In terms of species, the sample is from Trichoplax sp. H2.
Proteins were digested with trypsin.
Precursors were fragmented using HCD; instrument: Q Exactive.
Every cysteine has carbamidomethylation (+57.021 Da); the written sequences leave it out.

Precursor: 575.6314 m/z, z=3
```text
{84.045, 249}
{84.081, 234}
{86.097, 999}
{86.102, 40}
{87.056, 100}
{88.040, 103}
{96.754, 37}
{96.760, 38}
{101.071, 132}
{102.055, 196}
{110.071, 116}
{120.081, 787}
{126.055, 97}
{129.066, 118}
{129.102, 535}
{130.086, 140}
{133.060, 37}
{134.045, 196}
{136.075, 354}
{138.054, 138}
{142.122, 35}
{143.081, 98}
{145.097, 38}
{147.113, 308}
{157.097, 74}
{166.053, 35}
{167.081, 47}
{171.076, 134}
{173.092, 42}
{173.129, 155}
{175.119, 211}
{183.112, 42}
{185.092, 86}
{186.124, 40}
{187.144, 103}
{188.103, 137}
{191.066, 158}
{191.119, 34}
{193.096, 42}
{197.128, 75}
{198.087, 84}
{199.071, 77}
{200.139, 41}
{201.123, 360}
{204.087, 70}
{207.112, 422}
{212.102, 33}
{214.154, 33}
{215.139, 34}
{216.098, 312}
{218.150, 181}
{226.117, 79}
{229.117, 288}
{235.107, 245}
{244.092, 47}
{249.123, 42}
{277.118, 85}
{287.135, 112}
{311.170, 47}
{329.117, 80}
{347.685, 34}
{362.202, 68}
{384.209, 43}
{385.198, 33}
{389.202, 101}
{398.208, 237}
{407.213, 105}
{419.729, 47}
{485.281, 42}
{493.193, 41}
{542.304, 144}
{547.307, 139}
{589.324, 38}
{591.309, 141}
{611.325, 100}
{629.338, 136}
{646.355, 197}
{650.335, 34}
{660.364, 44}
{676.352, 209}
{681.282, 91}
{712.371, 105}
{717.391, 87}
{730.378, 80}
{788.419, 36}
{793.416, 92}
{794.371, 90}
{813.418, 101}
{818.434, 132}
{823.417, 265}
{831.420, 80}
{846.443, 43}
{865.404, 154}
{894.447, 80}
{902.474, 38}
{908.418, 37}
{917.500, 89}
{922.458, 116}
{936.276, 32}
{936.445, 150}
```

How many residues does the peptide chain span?
17 residues in total.

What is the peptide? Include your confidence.
* RLSAGGSTTAFEESIAK	99%

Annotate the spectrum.
y1	147.113
y2	218.150
y5	547.307
y6	676.352
y7	823.417
y8	894.447
b5	485.281
b6	542.304
b7	629.338
b8	730.378
b9	831.420
b10	902.474
y1-H2O	129.102
y1-NH3	130.086
y2-H2O	200.139
y2-NH3	201.123
b7-H2O	611.325
b8-H2O	712.371
b9-H2O	813.418
b9-H2O++	407.213
int SAG-H2O	198.087
int SAG	216.098
int FEES	493.193
E-H2O immonium	84.045
K-NH3 immonium	84.081
L/I immonium	86.097
E immonium	102.055
F immonium	120.081
Further peaks fit a co-eluting peptide: SFVNLTQASGK, 2+, precursor 576.30. Ions: b2 235.107, y4 362.202, y6 591.309, y8 818.434, y9 917.500